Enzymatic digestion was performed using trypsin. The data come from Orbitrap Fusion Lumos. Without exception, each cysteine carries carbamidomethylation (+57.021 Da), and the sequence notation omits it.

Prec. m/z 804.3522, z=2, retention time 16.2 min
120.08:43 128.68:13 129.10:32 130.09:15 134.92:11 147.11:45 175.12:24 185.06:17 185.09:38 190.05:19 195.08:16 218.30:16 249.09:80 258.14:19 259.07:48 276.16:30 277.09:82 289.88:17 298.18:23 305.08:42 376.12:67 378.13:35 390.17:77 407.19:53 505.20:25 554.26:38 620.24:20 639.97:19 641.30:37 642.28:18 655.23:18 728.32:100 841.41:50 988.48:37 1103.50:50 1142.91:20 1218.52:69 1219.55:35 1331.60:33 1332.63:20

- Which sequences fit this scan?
  M[Oxidation]EIDDFLSSFMEK
Conf.: near certain, 99%

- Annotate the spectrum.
  imm. F at 120.08 | y1-H2O at 129.10 | y1-NH3 at 130.09 | y1 at 147.11 | a2 at 249.09 | y2-H2O at 258.14 | b2-H2O at 259.07 | y2 at 276.16 | b2 at 277.09 | internal DDF at 378.13 | b3 at 390.17 | y3 at 407.19 | b4 at 505.20 | y4 at 554.26 | y5 at 641.30 | y6 at 728.32 | y7 at 841.41 | y8 at 988.48 | y9 at 1103.50 | y10 at 1218.52 | y11 at 1331.60

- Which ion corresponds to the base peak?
  It is y6 at m/z 728.32: the last 6 residues (SSFMEK), charge 1+.